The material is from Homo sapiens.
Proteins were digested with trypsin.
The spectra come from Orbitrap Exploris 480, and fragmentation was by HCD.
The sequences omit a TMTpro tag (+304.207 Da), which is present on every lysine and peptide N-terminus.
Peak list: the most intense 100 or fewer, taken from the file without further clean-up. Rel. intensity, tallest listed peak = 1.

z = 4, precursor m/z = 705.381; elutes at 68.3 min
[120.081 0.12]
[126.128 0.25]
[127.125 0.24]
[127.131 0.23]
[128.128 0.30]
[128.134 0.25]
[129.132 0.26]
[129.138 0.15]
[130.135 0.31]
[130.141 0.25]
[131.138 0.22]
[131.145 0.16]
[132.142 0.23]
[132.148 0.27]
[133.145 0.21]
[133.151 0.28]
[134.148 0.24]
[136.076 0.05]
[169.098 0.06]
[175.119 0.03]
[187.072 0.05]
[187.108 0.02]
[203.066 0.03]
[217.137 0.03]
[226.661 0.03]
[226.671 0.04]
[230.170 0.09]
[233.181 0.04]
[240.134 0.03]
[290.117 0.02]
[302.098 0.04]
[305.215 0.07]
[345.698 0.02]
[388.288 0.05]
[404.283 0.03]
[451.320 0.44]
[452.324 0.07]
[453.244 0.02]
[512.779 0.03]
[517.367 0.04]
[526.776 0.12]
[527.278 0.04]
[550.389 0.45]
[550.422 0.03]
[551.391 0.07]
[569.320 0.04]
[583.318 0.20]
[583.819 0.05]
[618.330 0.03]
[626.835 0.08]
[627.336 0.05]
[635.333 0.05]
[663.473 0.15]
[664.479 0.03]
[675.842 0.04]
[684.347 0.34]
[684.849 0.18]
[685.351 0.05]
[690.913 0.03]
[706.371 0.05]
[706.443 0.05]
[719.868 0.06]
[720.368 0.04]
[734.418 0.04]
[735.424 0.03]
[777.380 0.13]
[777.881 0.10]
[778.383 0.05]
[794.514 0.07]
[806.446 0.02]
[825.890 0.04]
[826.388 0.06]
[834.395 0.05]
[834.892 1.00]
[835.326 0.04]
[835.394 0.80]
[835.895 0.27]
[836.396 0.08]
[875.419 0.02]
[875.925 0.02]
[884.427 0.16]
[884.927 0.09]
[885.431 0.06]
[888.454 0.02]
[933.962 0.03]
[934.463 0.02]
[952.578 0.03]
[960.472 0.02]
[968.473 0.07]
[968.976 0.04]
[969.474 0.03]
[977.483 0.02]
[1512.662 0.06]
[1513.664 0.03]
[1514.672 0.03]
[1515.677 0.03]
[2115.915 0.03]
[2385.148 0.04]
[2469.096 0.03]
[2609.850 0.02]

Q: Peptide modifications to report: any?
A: None.

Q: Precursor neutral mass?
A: The neutral mass is 2817.495 Da, from (m/z − 1.00728) × 4.

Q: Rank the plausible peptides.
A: NRDGGTFISDADDVVSAMIVK
Estimated probability: 99%

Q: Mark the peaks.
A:
120.081	imm. F
126.128	reporter
127.125	reporter
127.131	reporter
128.128	reporter
128.134	reporter
129.132	reporter
129.138	reporter
130.135	reporter
130.141	reporter
131.138	reporter
131.145	reporter
132.142	reporter
132.148	reporter
133.145	reporter
133.151	reporter
134.148	reporter
169.098	int(VS-H2O)
187.072	int(DA)
187.108	int(VS)
203.066	int(SD)
290.117	int(SAM)
302.098	int(DAD)
305.215	whole tag
345.698	b3++
451.320	y1+
452.324	y1+ isotope
453.244	b6++
526.776	b7++
527.278	b7++ isotope
550.389	y2+
551.391	y2+ isotope
583.318	b8++
583.819	b8++ isotope
626.835	b9++
627.336	b9++ isotope
663.473	y3+
664.479	y3+ isotope
684.347	b10++
684.849	b10++ isotope
685.351	b10++ 2nd isotope
719.868	b11++
720.368	b11++ isotope
777.380	b12++
777.881	b12++ isotope
778.383	b12++ 2nd isotope
794.514	y4+
825.890	b13-H2O++
826.388	b13-NH3++
834.892	b13++
835.394	b13++ isotope
835.895	b13++ 2nd isotope
836.396	b13++ 3rd isotope
875.419	b14-H2O++
875.925	b14-H2O++ isotope
884.427	b14++
884.927	b14++ isotope
885.431	b14++ 2nd isotope
888.454	b6-NH3+
933.962	b15++
934.463	b15++ isotope
952.578	y6+
968.473	b16-H2O++
968.976	b16-H2O++ isotope
969.474	b16-H2O++ 2nd isotope
977.483	b16++

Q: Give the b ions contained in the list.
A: b3, b6, b7, b8, b9, b10, b11, b12, b13, b14, b15 and b16.

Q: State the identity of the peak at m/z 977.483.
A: m/z 977.483 is assigned as b16++, that is, the first 16 residues (NRDGGTFISDADDVVS), charge 2+.